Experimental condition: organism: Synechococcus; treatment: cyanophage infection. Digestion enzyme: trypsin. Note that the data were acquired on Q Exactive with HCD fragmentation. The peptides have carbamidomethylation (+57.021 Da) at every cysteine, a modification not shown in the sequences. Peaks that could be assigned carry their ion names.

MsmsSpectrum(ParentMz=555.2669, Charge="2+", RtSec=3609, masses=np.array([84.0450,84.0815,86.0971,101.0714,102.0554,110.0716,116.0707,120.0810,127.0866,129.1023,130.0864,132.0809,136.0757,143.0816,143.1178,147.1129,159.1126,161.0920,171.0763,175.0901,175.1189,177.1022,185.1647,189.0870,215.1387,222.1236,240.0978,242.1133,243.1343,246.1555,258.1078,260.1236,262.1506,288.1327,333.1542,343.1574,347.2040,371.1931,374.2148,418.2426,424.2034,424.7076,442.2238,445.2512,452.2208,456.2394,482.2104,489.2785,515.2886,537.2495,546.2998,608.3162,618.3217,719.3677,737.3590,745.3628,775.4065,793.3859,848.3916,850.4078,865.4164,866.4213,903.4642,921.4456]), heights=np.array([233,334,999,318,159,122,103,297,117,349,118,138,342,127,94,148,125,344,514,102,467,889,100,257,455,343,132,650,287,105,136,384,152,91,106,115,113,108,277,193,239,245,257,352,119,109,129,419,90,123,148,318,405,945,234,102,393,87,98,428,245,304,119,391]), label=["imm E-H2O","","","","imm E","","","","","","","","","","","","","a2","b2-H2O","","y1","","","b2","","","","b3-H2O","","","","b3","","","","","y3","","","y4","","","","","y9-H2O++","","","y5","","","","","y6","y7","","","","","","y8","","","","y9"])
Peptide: TSAMTEAAATR
Certainty: confident
PTMs: none | Matched intensity: 36% | Precursor neutral mass: 1108.519 Da